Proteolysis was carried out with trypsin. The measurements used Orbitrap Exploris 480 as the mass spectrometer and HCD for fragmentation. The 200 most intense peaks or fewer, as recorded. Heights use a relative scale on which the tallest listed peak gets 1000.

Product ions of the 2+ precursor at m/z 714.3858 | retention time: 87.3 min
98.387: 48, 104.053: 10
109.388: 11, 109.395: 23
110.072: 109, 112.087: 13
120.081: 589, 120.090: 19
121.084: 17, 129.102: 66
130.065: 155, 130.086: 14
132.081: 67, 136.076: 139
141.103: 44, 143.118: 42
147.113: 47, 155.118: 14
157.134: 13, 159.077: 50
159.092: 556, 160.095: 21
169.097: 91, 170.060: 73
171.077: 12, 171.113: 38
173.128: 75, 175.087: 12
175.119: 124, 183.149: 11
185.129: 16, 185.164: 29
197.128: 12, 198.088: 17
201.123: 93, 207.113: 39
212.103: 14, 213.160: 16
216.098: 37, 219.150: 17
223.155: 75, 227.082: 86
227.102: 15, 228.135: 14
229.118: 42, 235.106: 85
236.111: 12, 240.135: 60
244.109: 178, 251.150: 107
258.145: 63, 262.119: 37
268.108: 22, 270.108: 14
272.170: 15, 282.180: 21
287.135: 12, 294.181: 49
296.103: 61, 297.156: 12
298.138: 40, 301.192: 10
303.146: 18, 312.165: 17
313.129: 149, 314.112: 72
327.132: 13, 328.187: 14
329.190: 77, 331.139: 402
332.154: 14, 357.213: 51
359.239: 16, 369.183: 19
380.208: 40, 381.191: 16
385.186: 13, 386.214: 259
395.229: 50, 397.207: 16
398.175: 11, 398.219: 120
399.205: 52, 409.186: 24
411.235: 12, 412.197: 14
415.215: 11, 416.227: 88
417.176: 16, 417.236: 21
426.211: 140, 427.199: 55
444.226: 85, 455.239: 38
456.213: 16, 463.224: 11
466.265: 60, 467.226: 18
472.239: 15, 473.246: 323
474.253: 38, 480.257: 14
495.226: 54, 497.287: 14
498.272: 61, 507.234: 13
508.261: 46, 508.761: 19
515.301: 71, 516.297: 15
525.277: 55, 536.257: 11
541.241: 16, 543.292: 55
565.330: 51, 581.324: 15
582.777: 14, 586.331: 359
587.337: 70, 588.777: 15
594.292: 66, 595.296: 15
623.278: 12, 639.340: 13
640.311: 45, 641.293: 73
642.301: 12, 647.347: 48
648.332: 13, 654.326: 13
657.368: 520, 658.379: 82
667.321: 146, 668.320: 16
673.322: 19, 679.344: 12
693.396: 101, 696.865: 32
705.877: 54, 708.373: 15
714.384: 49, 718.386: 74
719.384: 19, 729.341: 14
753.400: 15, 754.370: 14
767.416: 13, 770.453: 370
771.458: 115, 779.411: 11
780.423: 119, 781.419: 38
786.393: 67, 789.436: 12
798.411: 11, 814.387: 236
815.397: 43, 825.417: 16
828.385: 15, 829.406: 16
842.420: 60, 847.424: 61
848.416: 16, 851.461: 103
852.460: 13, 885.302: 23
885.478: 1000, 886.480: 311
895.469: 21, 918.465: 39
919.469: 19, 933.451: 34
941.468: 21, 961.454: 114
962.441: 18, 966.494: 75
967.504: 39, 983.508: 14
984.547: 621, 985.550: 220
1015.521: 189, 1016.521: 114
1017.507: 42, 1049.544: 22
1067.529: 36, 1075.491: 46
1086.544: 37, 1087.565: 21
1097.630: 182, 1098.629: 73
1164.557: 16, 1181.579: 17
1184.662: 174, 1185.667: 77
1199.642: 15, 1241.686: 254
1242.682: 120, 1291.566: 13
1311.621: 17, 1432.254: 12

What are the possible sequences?
1. WGSLVDLALSGPGR (0.99)

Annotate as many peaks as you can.
112.087 is Imm-R-NH3 | 157.134 is int(LA-CO) | 159.092 is Imm-W | 160.095 is Imm-W isotope | 173.128 is int(SL-CO) | 175.119 is y1 | 185.129 is int(LA) | 185.164 is int(LV-CO) | 201.123 is int(SL) | 212.103 is int(GPG) | 213.160 is int(LV) | 229.118 is int(DL) | 240.135 is int(GSL-H2O) | 244.109 is b2 | 258.145 is int(GSL) | 303.146 is a3 | 312.165 is y3-NH3 | 313.129 is b3-H2O | 328.187 is int(LVD) | 329.190 is y3 | 331.139 is b3 | 357.213 is int(GSLV) | 386.214 is y4 | 416.227 is a4 | 426.211 is b4-H2O | 444.226 is b4 | 455.239 is y5-H2O | 473.246 is y5 | 474.253 is y5 isotope | 515.301 is a5 | 525.277 is b5-H2O | 543.292 is b5 | 586.331 is y6 | 587.337 is y6 isotope | 640.311 is b6-H2O | 657.368 is y7 | 705.877 is precursor-NH3++ | 714.384 is precursor++ | 753.400 is b7-H2O | 770.453 is y8 | 771.458 is y8 isotope | 885.478 is y9 | 886.480 is y9 isotope | 984.547 is y10 | 985.550 is y10 isotope | 1097.630 is y11 | 1098.629 is y11 isotope | 1184.662 is y12 | 1185.667 is y12 isotope | 1241.686 is y13 | 1242.682 is y13 isotope

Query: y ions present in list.
y1, y3, y4, y5, y6, y7, y8, y9, y10, y11, y12 and y13.

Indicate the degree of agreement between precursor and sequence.
The deviation from the calculated m/z of 714.3857 is +0.1 ppm.

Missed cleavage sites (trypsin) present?
None were missed.

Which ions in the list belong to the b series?
b2, b3, b4 and b5.